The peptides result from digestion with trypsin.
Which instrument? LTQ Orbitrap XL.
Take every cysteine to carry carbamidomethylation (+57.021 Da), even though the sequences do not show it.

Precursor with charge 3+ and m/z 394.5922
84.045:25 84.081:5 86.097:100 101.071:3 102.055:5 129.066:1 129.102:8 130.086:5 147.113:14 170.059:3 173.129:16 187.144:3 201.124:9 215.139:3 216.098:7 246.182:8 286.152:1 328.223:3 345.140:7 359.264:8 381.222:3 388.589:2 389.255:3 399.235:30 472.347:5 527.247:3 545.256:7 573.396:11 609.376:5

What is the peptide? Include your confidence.
ERLPLTLLVK (confident)

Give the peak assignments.
* 84.05 = immonium E-H2O
* 84.08 = immonium K-NH3
* 86.10 = immonium L/I
* 102.06 = a1+
* 129.10 = y1-H2O+
* 130.09 = y1-NH3+
* 147.11 = y1+
* 187.14 = internal LT-CO
* 215.14 = internal LT
* 246.18 = y2+
* 286.15 = b2+
* 328.22 = internal LTL
* 359.26 = y3+
* 381.22 = b3-H2O+
* 388.59 = precursor-H2O+++
* 399.24 = b3+
* 472.35 = y4+
* 573.40 = y5+
* 609.38 = b5+

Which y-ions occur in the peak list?
y1, y2, y3, y4 and y5.

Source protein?
Glycosyl transferase, group 2 family protein (PP_1793, Q88LY3), residues 765 to 774.